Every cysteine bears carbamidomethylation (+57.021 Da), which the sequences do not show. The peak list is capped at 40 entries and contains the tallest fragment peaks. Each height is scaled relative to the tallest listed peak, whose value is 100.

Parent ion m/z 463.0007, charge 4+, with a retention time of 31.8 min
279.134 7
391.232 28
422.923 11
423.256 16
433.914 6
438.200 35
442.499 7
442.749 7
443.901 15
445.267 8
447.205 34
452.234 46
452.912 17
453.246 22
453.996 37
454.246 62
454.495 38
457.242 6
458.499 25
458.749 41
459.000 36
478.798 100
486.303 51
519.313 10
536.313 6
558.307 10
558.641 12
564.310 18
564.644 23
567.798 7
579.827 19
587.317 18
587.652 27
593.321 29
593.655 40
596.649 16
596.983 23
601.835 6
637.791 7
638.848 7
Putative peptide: ASKVM[Oxidation]GTSDVRLDVKLN (0.85); something unlisted (0.15)
Molecular formula: C77H137N23O27S
Mass error: -2.1 ppm
Explained intensity: 44%
Cleavages seen: 5 of 16
Neutral mass: 1847.974 Da
Order taken from the database: K3-T7, V10-N17
Fragment matches:
- y8^2+, 478.80
- y9^2+, 536.31
- y10^2+, 579.83
- y15^3+, 564.31
- y16^3+, 593.32
- b9^2+, 447.21
- b9-H2O^2+, 438.20
- precursor-H2O^4+, 458.50
- precursor-NH3^4+, 458.75
- precursor-NH3^4+ M+1, 459.00
- y15^3+ M+1, 564.64
- y16^3+ M+1, 593.66

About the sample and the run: Sample: Chlamydomonas reinhardtii. Co-fractionation and crosslinking mass spectrometry to discover conserved protein complexes in Chlamydomonas reinhardtii. A native cell extract was separated by size exclusion chromatography. Each fraction was crosslinked with DSSO and digested with trypsin or chymotrypsin, and each digest was run twice. Native lysate fractionated on BioSep SEC-s-4000; fractions crosslinked with 0.5 mM DSSO for 1 h, ultrafiltered, reduced/alkylated, digested with trypsin or chymotrypsin, C18 desalted; Orbitrap Fusion Lumos, 135 min data-dependent MS2 (CID) and MS3 (HCD) crosslink method. The sample: run type: fraction series; strain: UTEX 90; material: whole-cell native extract; treatment: DSSO crosslinking (0.5 mM, 1 hour); extract: size exclusion chromatography fraction of native extract; fraction: SEC fraction 14. The sample was digested using chymotrypsin. The spectra come from Orbitrap Fusion Lumos, and fragmentation was by CID.